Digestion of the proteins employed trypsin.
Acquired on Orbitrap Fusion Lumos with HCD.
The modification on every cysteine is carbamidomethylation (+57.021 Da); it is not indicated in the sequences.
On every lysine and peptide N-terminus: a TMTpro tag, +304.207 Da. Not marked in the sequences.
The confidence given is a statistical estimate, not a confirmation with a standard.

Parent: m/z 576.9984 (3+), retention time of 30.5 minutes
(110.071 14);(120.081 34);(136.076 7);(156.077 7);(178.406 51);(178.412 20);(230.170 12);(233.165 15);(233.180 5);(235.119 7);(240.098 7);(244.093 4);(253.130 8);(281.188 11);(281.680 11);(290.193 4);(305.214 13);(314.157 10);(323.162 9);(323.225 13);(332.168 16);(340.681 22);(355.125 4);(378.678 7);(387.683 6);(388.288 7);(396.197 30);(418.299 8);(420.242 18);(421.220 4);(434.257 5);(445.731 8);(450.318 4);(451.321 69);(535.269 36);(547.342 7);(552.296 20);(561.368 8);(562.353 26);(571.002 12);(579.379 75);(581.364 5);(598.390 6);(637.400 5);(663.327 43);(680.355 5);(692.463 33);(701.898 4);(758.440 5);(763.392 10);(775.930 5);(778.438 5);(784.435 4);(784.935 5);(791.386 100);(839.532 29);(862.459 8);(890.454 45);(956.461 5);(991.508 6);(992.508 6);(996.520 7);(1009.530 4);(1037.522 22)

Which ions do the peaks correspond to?
immonium F 120.08
internal DQ 244.09
y2-NH3^2+ 281.68
y2^2+ 290.19
intact tag 305.21
b1 420.24
y1 451.32
b2 535.27
y2-H2O 561.37
y2-NH3 562.35
y2 579.38
b3 663.33
y3 692.46
a4 763.39
b4 791.39
y4 839.53
a5 862.46
b5 890.45
a6 1009.53
b6 1037.52

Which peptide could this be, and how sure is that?
1) DDQQVFIQK, near certain

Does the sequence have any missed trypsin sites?
Count: 0.

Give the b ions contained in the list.
b1, b2, b3, b4, b5 and b6.

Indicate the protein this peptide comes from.
BTB/POZ domain-containing protein KCTD3 (KCTD3, Q9Y597), residues 495 to 503; it is shared, with other genes numbering 1.

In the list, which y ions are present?
y1, y2, y3 and y4.